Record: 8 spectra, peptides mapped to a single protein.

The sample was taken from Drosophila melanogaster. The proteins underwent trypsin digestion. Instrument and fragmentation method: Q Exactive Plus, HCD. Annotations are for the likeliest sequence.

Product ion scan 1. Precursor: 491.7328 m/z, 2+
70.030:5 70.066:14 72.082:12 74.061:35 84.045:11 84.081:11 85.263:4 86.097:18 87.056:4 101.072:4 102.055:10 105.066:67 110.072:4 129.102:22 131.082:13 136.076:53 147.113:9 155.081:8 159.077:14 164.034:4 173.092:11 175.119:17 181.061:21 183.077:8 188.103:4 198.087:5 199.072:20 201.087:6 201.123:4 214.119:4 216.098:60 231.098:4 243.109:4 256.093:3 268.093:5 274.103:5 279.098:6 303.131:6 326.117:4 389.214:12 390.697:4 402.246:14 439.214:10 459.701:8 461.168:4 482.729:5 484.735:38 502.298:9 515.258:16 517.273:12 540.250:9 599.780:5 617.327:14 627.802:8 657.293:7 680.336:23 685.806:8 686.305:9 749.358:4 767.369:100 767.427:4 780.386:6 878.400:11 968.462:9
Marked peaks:
y1 +R	175.119
y3 +NI	402.246
y4 +D	517.273
y5 +Y	680.336
y6 +S	767.369
b2 +SQ	216.098
b3 +S	303.131
y6-H2O	749.358
y7-NH3	878.400
y7-H2O++	439.214
b2-H2O	198.087
b2-NH3	199.072
a2	188.103
precursor-H2O++	482.729
int(YD)	279.098
imm Q-NH3	84.045
imm L/I	86.097
imm N	87.056
imm Q	101.072
imm Y	136.076
Sequence: SQSYDNIR
Confidence: 99%

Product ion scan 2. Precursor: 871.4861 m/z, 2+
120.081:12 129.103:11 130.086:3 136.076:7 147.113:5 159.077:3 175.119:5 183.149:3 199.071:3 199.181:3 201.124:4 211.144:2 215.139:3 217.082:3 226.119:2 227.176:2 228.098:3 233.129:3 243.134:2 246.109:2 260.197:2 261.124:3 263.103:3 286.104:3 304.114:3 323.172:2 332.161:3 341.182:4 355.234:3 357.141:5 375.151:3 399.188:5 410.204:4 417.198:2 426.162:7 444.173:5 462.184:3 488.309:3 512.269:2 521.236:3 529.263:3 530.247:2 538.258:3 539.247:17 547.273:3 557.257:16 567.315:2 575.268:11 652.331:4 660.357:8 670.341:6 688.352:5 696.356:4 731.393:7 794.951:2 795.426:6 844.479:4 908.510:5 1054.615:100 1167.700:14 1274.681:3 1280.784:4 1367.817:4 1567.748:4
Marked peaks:
y1 +K	147.113
y2 +L	260.197
y4 +EV	488.309
y6 +GD	660.357
y7 +A	731.393
y8 +L	844.479
y10 +PL	1054.615
y11 +I	1167.700
y12 +L	1280.784
y13 +S	1367.817
b2 +SA	159.077
b3 +S	246.109
b4 +E	375.151
b5 +S	462.184
b6 +L	575.268
b7 +I	688.352
y1-H2O	129.103
y1-NH3	130.086
b3-H2O	228.098
b4-H2O	357.141
b5-H2O	444.173
b6-H2O	557.257
b7-H2O	670.341
a6	547.273
int(IP-CO)	183.149
int(SE-H2O)	199.071
int(LI-CO)	199.181
int(SL)	201.124
int(IP)	211.144
int(SE)	217.082
int(LI)	227.176
int(SES-H2O)	286.104
int(SES)	304.114
int(LLAG)	355.234
int(SESL)	417.198
int(PLLAGD)	567.315
Sequence: SASESLIPLLAGDEVLK
Confidence: 99%

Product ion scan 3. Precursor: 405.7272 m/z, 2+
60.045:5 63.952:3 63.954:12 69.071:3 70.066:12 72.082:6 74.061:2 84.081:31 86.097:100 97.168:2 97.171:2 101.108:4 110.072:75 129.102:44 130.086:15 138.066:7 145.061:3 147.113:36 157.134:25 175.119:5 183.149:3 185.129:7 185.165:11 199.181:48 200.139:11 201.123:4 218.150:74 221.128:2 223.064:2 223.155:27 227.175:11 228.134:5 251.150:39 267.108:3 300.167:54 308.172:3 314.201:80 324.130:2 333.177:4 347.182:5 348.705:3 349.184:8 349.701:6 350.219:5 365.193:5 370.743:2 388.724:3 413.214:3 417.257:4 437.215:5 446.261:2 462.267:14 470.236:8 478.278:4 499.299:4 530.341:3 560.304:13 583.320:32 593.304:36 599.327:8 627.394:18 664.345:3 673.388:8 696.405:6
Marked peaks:
y1 +K	147.113
y2 +A	218.150
y3 +D	333.177
y4 +L	446.261
y5 +N	560.304
y6 +L	673.388
b2 +HL	251.150
b3 +N	365.193
b4 +L	478.278
b5 +D	593.304
b6 +A	664.345
y1-H2O	129.102
y1-NH3	130.086
y2-H2O	200.139
y2-NH3	201.123
b3-H2O	347.182
a2	223.155
int(LN)	228.134
imm K-NH3	84.081
imm L/I	86.097
imm K	101.108
imm H	110.072
Sequence: HLNLDAK
Confidence: 99%
Likely also present: LVHISSR, charge 2, m/z 406.24; its peaks: y1 175.119, y3 349.184, b3 350.219, y4 462.267, y5 599.327

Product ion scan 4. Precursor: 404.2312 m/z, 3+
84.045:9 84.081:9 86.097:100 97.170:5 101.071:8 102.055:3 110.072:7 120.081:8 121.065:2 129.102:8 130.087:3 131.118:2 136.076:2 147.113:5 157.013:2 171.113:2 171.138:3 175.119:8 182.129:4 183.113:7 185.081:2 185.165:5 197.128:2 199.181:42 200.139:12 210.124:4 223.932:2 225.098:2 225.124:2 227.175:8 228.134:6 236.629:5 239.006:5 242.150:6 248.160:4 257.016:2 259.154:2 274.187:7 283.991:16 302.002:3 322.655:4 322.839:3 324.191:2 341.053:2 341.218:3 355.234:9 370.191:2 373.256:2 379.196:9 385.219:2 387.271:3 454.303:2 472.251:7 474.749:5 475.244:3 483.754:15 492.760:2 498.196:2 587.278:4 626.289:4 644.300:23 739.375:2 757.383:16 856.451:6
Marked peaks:
y1 +K	147.113
y2 +T	248.160
y3 +H	385.219
y4 +S	472.251
y4++	236.629
y5 +D	587.278
y6 +G	644.300
y6++	322.655
y7 +L	757.383
y7++	379.196
y8 +V	856.451
y9++ +Q	492.760
b2 +LI	227.175
b3 +Q	355.234
b4 +V	454.303
y1-H2O	129.102
y1-NH3	130.087
y6-H2O	626.289
y7-H2O	739.375
y7-H2O++	370.191
y9-H2O++	483.754
a2	199.181
int(LG)	171.113
int(QV-CO)	200.139
int(SH)	225.098
int(QV)	228.134
int(IQ)	242.150
int(IQV)	341.218
imm Q-NH3	84.045
imm K-NH3	84.081
imm L/I	86.097
imm Q	101.071
imm H	110.072
Sequence: LIQVLGDSHTK
Confidence: 99%

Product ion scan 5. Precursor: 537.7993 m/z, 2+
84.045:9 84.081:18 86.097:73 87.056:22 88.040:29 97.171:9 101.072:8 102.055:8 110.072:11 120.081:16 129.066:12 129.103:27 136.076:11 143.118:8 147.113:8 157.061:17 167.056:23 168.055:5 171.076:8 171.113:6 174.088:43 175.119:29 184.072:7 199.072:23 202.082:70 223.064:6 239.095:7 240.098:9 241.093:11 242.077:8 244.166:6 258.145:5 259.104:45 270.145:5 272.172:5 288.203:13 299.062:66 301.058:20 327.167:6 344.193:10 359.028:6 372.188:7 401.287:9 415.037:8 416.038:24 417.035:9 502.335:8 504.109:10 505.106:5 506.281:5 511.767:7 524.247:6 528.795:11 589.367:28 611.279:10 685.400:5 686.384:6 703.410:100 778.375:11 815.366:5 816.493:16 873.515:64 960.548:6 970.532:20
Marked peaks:
y1 +R	175.119
y2 +I	288.203
y3 +I	401.287
y4 +T	502.335
y5 +S	589.367
y6 +N	703.410
y7 +I	816.493
y8 +G	873.515
y9 +S	960.548
b2 +NS	202.082
b3 +G	259.104
b4 +I	372.188
y6-H2O	685.400
y6-NH3	686.384
b2-H2O	184.072
b3-H2O	241.093
b3-NH3	242.077
a1	87.056
a2	174.088
a4	344.193
precursor-H2O++	528.795
int(GI-CO)	143.118
int(GI)	171.113
int(SGI)	258.145
imm L/I	86.097
Sequence: NSGINSTIIR
Confidence: 99%

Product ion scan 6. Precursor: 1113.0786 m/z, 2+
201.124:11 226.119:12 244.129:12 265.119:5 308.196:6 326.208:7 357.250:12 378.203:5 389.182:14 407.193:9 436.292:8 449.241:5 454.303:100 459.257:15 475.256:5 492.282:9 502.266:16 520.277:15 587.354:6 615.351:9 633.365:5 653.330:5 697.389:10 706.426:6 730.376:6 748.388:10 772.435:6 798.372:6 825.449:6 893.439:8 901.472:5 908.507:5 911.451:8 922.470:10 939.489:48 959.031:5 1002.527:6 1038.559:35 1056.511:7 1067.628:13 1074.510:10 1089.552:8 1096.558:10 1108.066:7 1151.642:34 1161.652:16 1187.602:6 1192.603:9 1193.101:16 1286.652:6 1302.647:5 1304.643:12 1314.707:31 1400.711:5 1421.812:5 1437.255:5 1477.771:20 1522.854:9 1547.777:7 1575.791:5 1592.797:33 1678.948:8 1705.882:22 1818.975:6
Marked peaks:
y3 +PIK	357.250
y4 +P	454.303
y6 +NE	697.389
y7 +Q	825.449
y8 +N	939.489
y9 +V	1038.559
y10 +L	1151.642
y11 +Y	1314.707
y12 +Y	1477.771
y13 +D	1592.797
y14 +L	1705.882
y15 +L	1818.975
b3 +AAT	244.129
b4 +Y	407.193
b5 +L	520.277
b6 +L	633.365
b7 +D	748.388
b8 +Y	911.451
b9 +Y	1074.510
b10 +L	1187.602
b12 +VN	1400.711
y4-H2O	436.292
y8-NH3	922.470
y15-NH3++	901.472
b3-H2O	226.119
b4-H2O	389.182
b5-H2O	502.266
b6-H2O	615.351
b7-H2O	730.376
b8-H2O	893.439
b9-H2O	1056.511
a5	492.282
int(TY)	265.119
int(PPI)	308.196
int(TYL)	378.203
int(ATYL)	449.241
Sequence: AATYLLDYYLVNQNEPPIK
Confidence: 99%

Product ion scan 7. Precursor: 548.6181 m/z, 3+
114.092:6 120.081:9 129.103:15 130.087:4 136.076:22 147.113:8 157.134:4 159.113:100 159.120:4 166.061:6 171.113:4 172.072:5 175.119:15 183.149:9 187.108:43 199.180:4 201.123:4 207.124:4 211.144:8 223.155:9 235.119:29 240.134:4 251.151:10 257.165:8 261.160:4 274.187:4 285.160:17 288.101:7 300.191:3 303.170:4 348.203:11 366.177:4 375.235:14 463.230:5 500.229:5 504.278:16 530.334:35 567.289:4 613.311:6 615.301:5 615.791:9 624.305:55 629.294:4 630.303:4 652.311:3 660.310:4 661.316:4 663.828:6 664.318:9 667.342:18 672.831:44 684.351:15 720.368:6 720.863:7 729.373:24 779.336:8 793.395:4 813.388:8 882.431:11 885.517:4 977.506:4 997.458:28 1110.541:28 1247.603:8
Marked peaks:
y1 +R	175.119
y2 +V	274.187
y3 +T	375.235
y4 +E	504.278
y5 +Y	667.342
y7 +SQ	882.431
y8 +D	997.458
y9 +I	1110.541
y10 +H	1247.603
y10++	624.305
y11++ +P	672.831
y12++ +I	729.373
b2 +SV	187.108
b3 +I	300.191
b9	977.506
y10-H2O++	615.301
y10-NH3++	615.791
y11-H2O++	663.828
y11-NH3++	664.318
y12-H2O++	720.368
y12-NH3++	720.863
a2	159.113
int(IP-CO)	183.149
int(TV)	201.123
int(PH-CO)	207.124
int(IP)	211.144
int(HI-CO)	223.155
int(PH)	235.119
int(HI)	251.151
int(IPH)	348.203
int(HID)	366.177
int(PHID)	463.230
imm Y	136.076
Sequence: SVIPHIDSQYETVR
Confidence: 99%

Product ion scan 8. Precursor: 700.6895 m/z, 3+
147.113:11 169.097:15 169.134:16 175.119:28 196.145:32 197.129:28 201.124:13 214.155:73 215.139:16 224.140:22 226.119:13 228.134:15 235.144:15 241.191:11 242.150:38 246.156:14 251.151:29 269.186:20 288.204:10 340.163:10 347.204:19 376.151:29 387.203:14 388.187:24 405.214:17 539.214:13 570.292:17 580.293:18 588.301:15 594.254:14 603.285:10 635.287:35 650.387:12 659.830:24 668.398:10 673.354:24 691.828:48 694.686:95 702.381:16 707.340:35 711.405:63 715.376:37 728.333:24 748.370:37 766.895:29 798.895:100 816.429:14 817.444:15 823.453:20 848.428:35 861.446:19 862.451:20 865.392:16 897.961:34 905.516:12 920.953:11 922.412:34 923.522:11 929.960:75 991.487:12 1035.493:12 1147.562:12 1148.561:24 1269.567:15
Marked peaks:
y1 +R	175.119
y3 +AT	347.204
y6 +HED	728.333
y7 +H	865.392
y8 +G	922.412
y9 +I	1035.493
y11 +SM(+15.99)	1269.567
y11++	635.287
y12++ +L	691.828
y13++ +L	748.370
y14++ +T	798.895
y15++ +V	848.428
y16++ +Y	929.960
b2 +QI	242.150
b3 +Y	405.214
y11-CH4SO++	603.285
y12-CH4SO++	659.830
y14-CH4SO++	766.895
y15-CH4SO++	816.429
y16-CH4SO++	897.961
y16-H2O++	920.953
b2-H2O	224.140
b3-H2O	387.203
b3-NH3	388.187
b5-NH3	588.301
a2	214.155
precursor-H2O+++	694.686
int(TL-H2O)	197.129
int(VT)	201.124
int(TL)	215.139
Sequence: QIYVTLLSM(+15.99)IGHHEDATR
Confidence: 99%

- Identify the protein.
  Lethal (3) 80Fj, isoform A (l(3)80Fj, Q7PLL6).